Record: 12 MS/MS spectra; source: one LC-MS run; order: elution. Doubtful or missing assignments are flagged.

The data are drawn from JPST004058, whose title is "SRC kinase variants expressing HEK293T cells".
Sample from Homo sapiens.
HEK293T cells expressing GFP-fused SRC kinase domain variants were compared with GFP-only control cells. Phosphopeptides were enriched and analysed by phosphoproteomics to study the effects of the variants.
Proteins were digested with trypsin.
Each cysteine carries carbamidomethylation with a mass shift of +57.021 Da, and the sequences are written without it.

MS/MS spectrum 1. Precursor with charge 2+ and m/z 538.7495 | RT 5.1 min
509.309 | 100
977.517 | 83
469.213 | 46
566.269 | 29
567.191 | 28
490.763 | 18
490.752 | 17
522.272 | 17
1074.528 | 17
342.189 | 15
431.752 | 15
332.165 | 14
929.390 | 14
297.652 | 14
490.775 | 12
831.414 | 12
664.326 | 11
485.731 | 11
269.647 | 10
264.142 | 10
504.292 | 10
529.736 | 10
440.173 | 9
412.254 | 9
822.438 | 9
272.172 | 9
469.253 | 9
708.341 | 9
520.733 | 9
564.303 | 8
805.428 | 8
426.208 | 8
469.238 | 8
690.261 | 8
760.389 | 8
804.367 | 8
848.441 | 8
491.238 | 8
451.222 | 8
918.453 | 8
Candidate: DRQS[Phospho]PPPAK with an M+1 precursor
Confidence: 0.90
Calculated mass: 1074.4859 Da
Neutral mass: 1075.484 Da (M+1 peak)
Order taken from the database: D1-R2, Q3-S4, P6-A8
Peak identities:
b6-H3PO4++ 332.165
y4 412.254
y8-H3PO4++ 431.752
b4-H3PO4 469.213
y5 509.309
precursor-NH3++ 529.736
b5-H3PO4 566.269
b4 567.191
y7 804.367
b8-H3PO4 831.414
b8 929.390

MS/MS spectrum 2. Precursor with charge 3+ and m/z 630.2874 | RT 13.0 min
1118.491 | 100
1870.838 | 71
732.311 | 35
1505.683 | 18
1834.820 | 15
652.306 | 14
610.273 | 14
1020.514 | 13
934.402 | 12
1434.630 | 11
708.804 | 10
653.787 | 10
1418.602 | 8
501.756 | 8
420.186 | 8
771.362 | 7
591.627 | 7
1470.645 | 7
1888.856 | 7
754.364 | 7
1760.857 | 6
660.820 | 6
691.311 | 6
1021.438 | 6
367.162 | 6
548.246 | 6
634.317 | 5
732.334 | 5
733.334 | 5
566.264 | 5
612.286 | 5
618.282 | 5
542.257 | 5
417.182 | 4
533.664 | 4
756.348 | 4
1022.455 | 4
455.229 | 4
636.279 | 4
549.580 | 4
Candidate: QPASAQSTPSTTPHSS[Phospho]PK
Confidence: 0.75
Alternative assignments: QPASAQSTPSTTPHS[Phospho]SPK (0.25)
Neutral mass: 1887.840 Da
Peak identities for the first candidate:
b4-NH3 367.162
y7++ 417.182
b5 455.229
PASAQS internal 542.257
b6-NH3 566.264
y11++ 610.273
b7-H2O 652.306
y12++ 653.787
y6 732.311
b8 771.362
y8 934.402
y10-H3PO4 1020.514
y9 1021.438
y10 1118.491
y13 1434.630
y14 1505.683
precursor 1888.856

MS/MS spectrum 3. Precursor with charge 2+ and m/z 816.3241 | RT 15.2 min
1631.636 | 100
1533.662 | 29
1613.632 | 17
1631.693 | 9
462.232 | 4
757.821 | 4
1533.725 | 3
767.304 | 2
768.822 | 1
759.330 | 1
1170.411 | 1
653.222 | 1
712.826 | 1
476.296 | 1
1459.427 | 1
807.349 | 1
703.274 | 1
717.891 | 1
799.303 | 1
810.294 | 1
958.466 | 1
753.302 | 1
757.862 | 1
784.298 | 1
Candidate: EVLRDDCS[Phospho]DGETR
Confidence: 0.60
Neutral mass: 1630.634 Da
Peak identities:
y4 462.232
b9 1170.411
precursor 1631.636

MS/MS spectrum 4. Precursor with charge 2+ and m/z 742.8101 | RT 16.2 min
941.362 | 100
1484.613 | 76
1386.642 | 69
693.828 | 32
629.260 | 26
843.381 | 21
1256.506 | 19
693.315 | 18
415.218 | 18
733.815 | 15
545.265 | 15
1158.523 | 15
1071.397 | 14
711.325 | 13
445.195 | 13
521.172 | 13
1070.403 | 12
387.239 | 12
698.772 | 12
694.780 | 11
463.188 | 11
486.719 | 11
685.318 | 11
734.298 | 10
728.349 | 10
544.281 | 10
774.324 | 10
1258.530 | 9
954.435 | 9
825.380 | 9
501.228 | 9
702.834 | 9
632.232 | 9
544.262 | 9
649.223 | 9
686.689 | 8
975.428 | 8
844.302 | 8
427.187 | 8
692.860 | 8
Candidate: VESVEPSENEAS[Phospho]K
Confidence: 0.75
Alternative assignments: VESVEPS[Phospho]ENEASK (0.15)
Neutral mass: 1483.606 Da
Peak identities for the first candidate:
b4 415.218
ESVE internal 445.195
y9-H3PO4++ 486.719
b5 544.262
precursor-H3PO4++ 693.828
b7 728.349
precursor-NH3++ 734.298
y8-H3PO4 843.381
y7 844.302
y8 941.362
y9 1070.403
y9 isotope 1071.397
y11-H3PO4 1158.523
y11 1256.506
precursor 1484.613

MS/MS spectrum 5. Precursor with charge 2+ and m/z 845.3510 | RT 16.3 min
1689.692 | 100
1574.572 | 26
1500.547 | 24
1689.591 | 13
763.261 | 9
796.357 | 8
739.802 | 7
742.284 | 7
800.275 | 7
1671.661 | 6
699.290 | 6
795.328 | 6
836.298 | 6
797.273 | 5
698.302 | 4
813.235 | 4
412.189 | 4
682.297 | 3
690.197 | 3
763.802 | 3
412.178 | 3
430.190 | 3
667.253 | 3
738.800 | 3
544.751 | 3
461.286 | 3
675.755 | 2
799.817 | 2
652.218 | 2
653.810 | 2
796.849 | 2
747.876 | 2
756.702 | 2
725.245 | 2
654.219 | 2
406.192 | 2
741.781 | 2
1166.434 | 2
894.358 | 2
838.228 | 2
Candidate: GGDSIGET[Phospho]PT[Phospho]PGASKR
Confidence: 0.65
Alternative assignments: GGDS[Phospho]IGETPT[Phospho]PGASKR (0.15); GGDSIGET[Phospho]PTPGAS[Phospho]KR (0.05)
Neutral mass: 1688.687 Da
Peak identities for the first candidate:
b5-H2O 412.178
b5 430.190
y4 461.286
b8-H3PO4 699.290
y7 796.357
b8 797.273
precursor 1689.692

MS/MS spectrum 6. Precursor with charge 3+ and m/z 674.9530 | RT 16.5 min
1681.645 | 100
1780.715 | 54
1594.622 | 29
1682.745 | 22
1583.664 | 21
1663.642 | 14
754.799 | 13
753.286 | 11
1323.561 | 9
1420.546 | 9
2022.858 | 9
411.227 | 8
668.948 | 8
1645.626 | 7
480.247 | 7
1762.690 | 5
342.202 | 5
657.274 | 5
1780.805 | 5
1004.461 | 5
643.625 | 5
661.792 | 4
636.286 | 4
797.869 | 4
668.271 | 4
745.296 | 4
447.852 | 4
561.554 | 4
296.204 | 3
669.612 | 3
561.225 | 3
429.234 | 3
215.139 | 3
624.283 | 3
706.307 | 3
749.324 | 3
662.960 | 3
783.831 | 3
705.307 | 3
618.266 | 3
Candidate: ELVSSSSSGSDSDS[Phospho]EVDKK
Confidence: 0.35
Alternative assignments: ELVSSSSSGSDS[Phospho]DSEVDKK (0.25); ELVSSSSS[Phospho]GSDSDSEVDKK (0.15); ELVSSSSSGS[Phospho]DSDSEVDKK (0.10)
Neutral mass: 2021.837 Da
Peak identities for the first candidate:
a2 215.139
b3 342.202
b4-H2O 411.227
b4 429.234
y13-H3PO4++ 661.792
precursor-H2O+++ 668.948
y14-H3PO4++ 705.307
y14-H2O++ 745.296
y9-H3PO4 1004.461
y13 1420.546
y16-H3PO4 1583.664
y15 1594.622
y16-H2O 1663.642
y16 1681.645
y17-H3PO4 1682.745
y17-H2O 1762.690
y17 1780.715

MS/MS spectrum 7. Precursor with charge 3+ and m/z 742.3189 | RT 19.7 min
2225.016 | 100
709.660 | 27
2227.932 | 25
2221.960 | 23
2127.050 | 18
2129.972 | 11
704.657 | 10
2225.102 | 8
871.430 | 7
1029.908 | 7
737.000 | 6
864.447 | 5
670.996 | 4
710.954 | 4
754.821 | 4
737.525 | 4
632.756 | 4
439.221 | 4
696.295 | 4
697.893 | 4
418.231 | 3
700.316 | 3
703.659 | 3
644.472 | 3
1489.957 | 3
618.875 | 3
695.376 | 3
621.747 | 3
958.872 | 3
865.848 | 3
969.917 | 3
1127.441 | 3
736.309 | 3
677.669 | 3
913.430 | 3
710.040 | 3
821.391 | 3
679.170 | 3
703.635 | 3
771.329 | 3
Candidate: S[Phospho]GTGSGGSTPHIS[Phospho]GPGPGRPSSK
Confidence: 0.20
Alternative assignments: SGTGS[Phospho]GGSTPHIS[Phospho]GPGPGRPSSK (0.10); S[Phospho]GTGSGGSTPHISGPGPGRPSS[Phospho]K (0.05); S[Phospho]GTGSGGSTPHISGPGPGRPS[Phospho]SK (0.05)
Neutral mass: 2223.935 Da
Peak identities for the first candidate:
y4 418.231
precursor-H3PO4+++ 709.660
precursor-H2O+++ 736.309
b10-H3PO4 771.329
y16++ 821.391
y19-NH3++ 913.430

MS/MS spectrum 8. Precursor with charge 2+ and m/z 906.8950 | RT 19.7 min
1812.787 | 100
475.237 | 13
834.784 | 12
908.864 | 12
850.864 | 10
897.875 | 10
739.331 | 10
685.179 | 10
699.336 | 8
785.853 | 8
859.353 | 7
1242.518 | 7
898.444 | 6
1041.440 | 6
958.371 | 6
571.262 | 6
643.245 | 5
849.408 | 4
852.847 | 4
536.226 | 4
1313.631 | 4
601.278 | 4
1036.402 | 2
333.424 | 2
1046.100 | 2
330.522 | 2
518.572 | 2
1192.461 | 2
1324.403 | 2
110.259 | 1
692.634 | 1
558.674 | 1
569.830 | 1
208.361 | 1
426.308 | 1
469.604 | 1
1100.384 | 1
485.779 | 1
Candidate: GPEVTSQGVQTSS[Phospho]PACK
Confidence: 0.70
Alternative assignments: GPEVTSQGVQTS[Phospho]SPACK (0.15); GPEVTSQGVQT[Phospho]SSPACK (0.05)
Neutral mass: 1811.775 Da
Peak identities for the first candidate:
y4 475.237
b6 571.262
b7 699.336
b8-NH3 739.331
precursor-H2O++ 897.875
y8 958.371
y11 1242.518
precursor 1812.787

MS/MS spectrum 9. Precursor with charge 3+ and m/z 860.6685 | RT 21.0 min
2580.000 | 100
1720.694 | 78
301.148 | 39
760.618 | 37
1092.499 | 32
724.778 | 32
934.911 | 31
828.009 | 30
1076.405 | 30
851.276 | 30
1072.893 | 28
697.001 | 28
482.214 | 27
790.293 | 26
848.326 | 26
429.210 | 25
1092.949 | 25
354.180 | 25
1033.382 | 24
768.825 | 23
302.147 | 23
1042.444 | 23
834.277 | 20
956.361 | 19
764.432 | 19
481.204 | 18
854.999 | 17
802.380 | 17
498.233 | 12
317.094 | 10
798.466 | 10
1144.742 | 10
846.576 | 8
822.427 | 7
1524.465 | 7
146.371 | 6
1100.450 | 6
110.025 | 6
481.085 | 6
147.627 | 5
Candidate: NSVQSGES[Phospho]DS[Phospho]DEEEESKEPPIK
Confidence: 0.25
Alternative assignments: NSVQS[Phospho]GES[Phospho]DSDEEEESKEPPIK (0.10); NSVQS[Phospho]GESDS[Phospho]DEEEESKEPPIK (0.10); NSVQSGES[Phospho]DSDEEEES[Phospho]KEPPIK (0.05)
Neutral mass: 2578.984 Da
Peak identities for the first candidate:
b3 301.148
b4 429.210
b5-H2O 498.233
y19+++ 760.618
y7 798.466
precursor-H3PO4+++ 828.009
b8-H2O 851.276
precursor-NH3+++ 854.999
y18++ 1076.405
b13 1524.465
precursor 2580.000

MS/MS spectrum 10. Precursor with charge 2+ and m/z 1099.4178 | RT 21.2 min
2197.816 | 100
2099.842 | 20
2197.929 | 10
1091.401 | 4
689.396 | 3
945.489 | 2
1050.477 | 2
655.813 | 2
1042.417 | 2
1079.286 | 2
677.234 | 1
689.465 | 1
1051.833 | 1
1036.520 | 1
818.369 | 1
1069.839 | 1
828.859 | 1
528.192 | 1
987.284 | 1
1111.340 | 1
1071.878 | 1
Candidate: DS[Phospho]NELSDS[Phospho]AGEEDSADLKR
Confidence: 0.20
Alternative assignments: DS[Phospho]NELS[Phospho]DSAGEEDSADLKR (0.20); DSNELS[Phospho]DS[Phospho]AGEEDSADLKR (0.15)
Neutral mass: 2196.821 Da
Peak identities for the first candidate:
y6 689.396
b9 1079.286
precursor 2197.816

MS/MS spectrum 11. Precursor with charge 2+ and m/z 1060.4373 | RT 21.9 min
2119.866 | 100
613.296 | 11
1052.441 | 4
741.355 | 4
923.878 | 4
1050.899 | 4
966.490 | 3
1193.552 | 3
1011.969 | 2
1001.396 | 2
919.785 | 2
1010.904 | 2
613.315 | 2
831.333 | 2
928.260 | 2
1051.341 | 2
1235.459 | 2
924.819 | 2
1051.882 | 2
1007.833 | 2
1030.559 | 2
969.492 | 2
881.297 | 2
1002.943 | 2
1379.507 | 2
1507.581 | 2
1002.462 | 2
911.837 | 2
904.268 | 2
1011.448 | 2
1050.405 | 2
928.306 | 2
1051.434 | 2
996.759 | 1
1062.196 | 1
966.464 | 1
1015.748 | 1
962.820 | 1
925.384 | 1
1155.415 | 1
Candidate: CLPTSDSS[Phospho]PEPQQPPEDR
Confidence: 0.50
Alternative assignments: CLPTSDS[Phospho]SPEPQQPPEDR (0.20); CLPTS[Phospho]DSSPEPQQPPEDR (0.10)
Neutral mass: 2118.860 Da
Peak identities for the first candidate:
y5 613.296
y6 741.355
y16++ 923.878
b8 928.306
y8 966.464
precursor-H3PO4++ 1011.448
precursor-H2O++ 1051.434
b12 1379.507
b13 1507.581
precursor 2119.866

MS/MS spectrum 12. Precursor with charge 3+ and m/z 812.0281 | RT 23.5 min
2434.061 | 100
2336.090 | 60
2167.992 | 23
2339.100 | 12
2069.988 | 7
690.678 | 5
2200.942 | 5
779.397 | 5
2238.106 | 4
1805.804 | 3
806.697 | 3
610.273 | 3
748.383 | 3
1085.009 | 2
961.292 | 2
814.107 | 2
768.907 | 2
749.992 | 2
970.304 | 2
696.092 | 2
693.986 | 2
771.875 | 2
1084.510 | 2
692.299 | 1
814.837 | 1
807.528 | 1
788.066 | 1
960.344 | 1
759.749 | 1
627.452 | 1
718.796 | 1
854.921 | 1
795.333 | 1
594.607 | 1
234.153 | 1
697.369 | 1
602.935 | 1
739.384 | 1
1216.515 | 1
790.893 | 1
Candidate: VS[Phospho]PPPAPS[Phospho]PPKAPDTNKEDDSK
Confidence: 0.75
Alternative assignments: VS[Phospho]PPPAPSPPKAPDTNKEDDS[Phospho]K (0.10)
Neutral mass: 2433.062 Da
Peak identities for the first candidate:
y11++ 610.273
b13++ 692.299
b8-H3PO4 795.333
y20++ 1084.510
y20++ isotope 1085.009
y16 1805.804
y20-H3PO4 2069.988
y20 2167.992
b20 2200.942
precursor 2434.061